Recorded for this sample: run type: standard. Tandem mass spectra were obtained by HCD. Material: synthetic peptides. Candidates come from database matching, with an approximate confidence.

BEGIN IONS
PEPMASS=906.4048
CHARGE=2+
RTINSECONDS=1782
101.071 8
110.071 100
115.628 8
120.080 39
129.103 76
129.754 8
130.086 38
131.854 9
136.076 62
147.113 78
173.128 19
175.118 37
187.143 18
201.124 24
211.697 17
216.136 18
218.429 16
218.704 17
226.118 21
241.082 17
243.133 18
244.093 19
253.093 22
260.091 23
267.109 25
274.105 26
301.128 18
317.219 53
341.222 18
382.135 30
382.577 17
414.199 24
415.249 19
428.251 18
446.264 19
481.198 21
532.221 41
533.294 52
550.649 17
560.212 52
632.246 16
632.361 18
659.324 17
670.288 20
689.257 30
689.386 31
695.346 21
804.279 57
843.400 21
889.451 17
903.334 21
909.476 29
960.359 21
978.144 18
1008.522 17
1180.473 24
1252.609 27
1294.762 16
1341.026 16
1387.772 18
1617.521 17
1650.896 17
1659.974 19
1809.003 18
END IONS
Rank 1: DGSYHEDVGYGVSEGLK, 99%
Chemical formula: C78H114N20O30
Calculated monoisotopic mass: 1810.8010 Da
Error: -3.3 ppm
Matched intensity: 57%
Fragment annotation: 110.071 Imm-H; 129.103 y1-H2O; 130.086 y1-NH3; 136.076 Imm-Y; 147.113 y1; 260.091 b3; 267.109 internal HE; 274.105 internal SEG; 301.128 internal YH; 317.219 y3; 382.135 internal HED; 428.251 y4-H2O; 446.264 y4; 533.294 y5; 560.212 b5; 632.361 y6; 689.257 b6; 689.386 y7; 695.346 y13^2+; 804.279 b7; 903.334 b8; 909.476 y9; 960.359 b9; 1008.522 y10; 1180.473 b11; 1252.609 y12